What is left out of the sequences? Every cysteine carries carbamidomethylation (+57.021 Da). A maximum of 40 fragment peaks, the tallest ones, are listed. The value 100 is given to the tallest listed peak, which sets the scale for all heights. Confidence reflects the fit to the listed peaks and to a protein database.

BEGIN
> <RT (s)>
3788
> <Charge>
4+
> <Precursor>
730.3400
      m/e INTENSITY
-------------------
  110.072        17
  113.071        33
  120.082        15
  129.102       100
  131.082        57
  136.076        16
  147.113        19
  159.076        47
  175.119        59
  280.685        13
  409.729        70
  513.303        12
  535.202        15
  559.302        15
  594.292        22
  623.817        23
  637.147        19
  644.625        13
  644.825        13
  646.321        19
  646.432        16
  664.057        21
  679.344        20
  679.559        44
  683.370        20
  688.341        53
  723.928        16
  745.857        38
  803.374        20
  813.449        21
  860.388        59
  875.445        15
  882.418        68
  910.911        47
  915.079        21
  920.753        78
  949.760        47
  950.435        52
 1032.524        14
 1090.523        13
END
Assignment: ASN[Deamidated]GNARPETVTNDDEEALDEETKRR
Certainty: 80%
Competing matches: ASNGN[Deamidated]ARPETVTNDDEEALDEETKRR (15%)
Same sequence; the site is what is uncertain.
Protein match: RNA-binding protein 25 (RBM25, P49756); Location: 178-203; Species: Homo sapiens; Precursor neutral mass: 2917.331 Da
Assigned peaks, taking the likeliest candidate: 131.082 [a2] | 159.076 [b2] | 175.119 [y1] | 280.685 [y4^2] | 409.729 [y6^2] | 559.302 [y9^2] | 623.817 [y10^2] | 679.344 [y11-18^2] | 688.341 [y11^2] | 745.857 [y12^2] | 803.374 [y13^2] | 860.388 [y14^2] | 882.418 [y23^3] | 910.911 [y15^2] | 920.753 [y24^3] | 949.760 [y25^3]

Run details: Sample organism: Homo sapiens. Recorded for this sample: material: peripheral blood mononuclear cells; treatment: untreated control; extract: nuclear proteins; method: Q Exactive LC-MS/MS. Protease used: trypsin. The fragmentation method was HCD.